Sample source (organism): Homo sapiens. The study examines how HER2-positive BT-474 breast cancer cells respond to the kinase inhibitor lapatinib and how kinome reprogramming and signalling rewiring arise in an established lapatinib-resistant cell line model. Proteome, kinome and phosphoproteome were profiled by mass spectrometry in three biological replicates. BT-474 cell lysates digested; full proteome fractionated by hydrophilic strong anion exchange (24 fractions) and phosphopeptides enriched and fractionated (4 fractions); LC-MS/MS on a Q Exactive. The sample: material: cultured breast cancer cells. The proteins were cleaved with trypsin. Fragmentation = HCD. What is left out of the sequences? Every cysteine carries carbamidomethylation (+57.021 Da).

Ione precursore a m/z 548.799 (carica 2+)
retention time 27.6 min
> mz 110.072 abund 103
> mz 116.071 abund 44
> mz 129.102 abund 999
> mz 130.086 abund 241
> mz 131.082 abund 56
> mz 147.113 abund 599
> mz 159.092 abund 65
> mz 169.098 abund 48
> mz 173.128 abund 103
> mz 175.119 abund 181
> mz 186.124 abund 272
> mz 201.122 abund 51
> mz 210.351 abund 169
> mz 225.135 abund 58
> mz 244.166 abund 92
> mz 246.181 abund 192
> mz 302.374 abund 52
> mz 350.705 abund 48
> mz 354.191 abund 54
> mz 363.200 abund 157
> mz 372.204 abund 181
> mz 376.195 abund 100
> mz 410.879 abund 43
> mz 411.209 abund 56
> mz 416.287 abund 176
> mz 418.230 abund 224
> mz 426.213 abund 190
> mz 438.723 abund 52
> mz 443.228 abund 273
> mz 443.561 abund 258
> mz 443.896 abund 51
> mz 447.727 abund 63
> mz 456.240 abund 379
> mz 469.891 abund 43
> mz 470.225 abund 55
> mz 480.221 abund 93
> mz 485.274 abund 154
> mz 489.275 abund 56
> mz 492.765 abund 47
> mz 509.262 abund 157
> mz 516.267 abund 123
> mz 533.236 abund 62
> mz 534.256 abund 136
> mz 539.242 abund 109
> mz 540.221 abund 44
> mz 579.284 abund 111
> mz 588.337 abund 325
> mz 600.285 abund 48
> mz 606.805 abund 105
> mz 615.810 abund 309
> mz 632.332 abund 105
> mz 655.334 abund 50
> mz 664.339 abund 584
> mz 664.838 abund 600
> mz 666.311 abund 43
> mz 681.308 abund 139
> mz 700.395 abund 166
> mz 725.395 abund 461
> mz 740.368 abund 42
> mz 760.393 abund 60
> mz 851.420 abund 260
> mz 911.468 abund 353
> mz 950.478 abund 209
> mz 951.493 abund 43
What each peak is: 110.072 imm(H); 129.102 y1-H2O; 130.086 y1-NH3; 147.113 y1; 159.092 imm(W); 169.098 b2-NH3; 186.124 b2; 246.181 y2; 354.191 b3-H2O; 363.200 y7²⁺; 372.204 b3; 416.287 y4; 426.213 b8²⁺; 447.727 y8-NH3²⁺; 456.240 y8²⁺; 509.262 b4; 588.337 y6; 681.308 b6; 725.395 y7; 851.420 b8; 911.468 y8; 950.478 b9
Sequences that fit:
- GKWHGDVAVK	very strong
Modified residues: none
Calculated mass: 1095.5825 Da
Explained intensity: 52%
Bond coverage: 6 of 9
Neutral mass: 1095.583 Da